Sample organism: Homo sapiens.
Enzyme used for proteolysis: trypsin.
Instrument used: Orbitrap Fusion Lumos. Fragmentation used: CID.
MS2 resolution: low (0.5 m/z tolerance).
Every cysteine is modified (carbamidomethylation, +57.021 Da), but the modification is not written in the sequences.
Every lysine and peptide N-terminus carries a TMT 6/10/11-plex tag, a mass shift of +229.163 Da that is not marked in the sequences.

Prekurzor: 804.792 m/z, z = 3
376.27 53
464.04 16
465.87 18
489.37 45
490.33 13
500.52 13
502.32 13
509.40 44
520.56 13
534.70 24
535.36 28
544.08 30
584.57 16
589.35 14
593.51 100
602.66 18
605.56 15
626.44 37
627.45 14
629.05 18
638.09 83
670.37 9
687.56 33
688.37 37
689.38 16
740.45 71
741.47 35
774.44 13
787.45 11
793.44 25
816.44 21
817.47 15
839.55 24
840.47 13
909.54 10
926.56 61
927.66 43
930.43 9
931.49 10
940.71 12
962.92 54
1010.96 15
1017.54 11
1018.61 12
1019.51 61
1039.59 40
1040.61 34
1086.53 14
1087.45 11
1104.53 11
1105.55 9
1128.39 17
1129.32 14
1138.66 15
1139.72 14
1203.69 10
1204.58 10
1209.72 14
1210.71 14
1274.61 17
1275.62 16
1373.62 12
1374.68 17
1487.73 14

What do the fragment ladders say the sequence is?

The precursor's neutral mass is 2411.354 Da, given m/z 804.792 and charge 3+.

The y series is read from the C-terminus and starts from water plus a proton (19.018):
y1 376.27: +357.25 = K(+229.16)
y2 489.37: +113.10 = L/I
y3 626.44: +137.07 = H
y4 740.45: +114.01 = N
y5 839.55: +99.10 = V
y6 926.56: +87.01 = S
y7 1039.59: +113.03 = L/I
y8 1138.66: +99.07 = V
y9 1209.72: +71.06 = A
Spacing between the final y ion and MH+: 1202.64 = residues left unassigned

b series, N-terminal end first, starting from the mass of a proton (1.007):
b? 502.32: +501.31 = residues left unassigned
b? 589.35: +87.03 = S
b? 688.37: +99.02 = V
b? 816.44: +128.07 = Q
b? 930.43: +113.99 = N
b? 1017.54: +87.11 = S
b? 1104.53: +86.99 = S
b? 1203.69: +99.16 = V
b? 1274.61: +70.92 = A
b? 1373.62: +99.01 = V

These steps get as far as [501.31 Da]SVQNSSVAVLSVNHLK, leaving the gaps open. I and L are not distinguished.

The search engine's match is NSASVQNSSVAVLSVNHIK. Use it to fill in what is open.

[+229.1629]-NSA accounts for the 501.31 gap (calc. 501.275).
Calculated mass 2411.354 Da; observed 2411.354 Da.

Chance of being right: 0.99
Annotation: y1 at 376.27, y2 at 489.37, y2 isotope at 490.33, b3 at 502.32, b8^2+ at 509.40, y7^2+ at 520.56, b4 at 589.35, b10-H2O^2+ at 593.51, b10^2+ or y15-H2O^3+ at 602.66, y9^2+ at 605.56, y3 at 626.44, y3 isotope at 627.45, b11-H2O^2+ at 629.05, b11^2+ or y16^3+ at 638.09, b5-H2O at 670.37, b12^2+ at 687.56, b5 at 688.37, b5 isotope at 689.38, y4 at 740.45, y4 isotope at 741.47, b14^2+ at 787.45, b6 at 816.44, y5 at 839.55, y5 isotope at 840.47, y6-NH3 at 909.54, y6 at 926.56, y6 isotope at 927.66, b7 at 930.43, b17^2+ at 962.92, b8 at 1017.54, b18^2+ at 1019.51, y7 at 1039.59, b9-H2O at 1086.53, b9-H2O isotope at 1087.45, b9 at 1104.53, b9 isotope at 1105.55, y8 at 1138.66, b10 at 1203.69, y9 at 1209.72, b11 at 1274.61, b11 isotope at 1275.62, b12 at 1373.62